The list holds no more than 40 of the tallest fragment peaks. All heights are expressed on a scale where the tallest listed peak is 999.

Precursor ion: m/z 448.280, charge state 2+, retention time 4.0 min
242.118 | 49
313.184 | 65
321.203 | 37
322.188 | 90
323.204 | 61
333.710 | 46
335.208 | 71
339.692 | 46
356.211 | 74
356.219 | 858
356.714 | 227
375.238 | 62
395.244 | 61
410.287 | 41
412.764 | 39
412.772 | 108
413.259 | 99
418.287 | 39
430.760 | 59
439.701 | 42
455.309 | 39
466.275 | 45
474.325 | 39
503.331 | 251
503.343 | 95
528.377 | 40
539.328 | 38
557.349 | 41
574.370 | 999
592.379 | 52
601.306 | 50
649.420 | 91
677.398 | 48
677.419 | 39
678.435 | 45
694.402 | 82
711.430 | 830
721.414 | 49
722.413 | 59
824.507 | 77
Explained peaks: 375.238 -> y3, 503.331 -> y4, 574.370 -> y5, 711.430 -> y6, 356.219 -> y6++, 824.507 -> y7, 412.764 -> y7++, 322.188 -> b3, 677.419 -> b6, 557.349 -> y5-NH3, 694.402 -> y6-NH3, 455.309 -> internal AKRV
Potential peptides: {"AIHAKRVT": "confident, 99%"}
Intensity explained: 66%
Precursor neutral mass: 894.545 Da

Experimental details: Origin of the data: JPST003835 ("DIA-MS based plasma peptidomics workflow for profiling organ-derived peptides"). The sample comes from Mus musculus. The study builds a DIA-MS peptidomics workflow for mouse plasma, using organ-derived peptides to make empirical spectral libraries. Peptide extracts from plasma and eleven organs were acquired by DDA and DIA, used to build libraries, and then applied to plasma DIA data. The experiment did not involve protease digestion of the sample. The experiment used timsTOF HT as its mass spectrometer.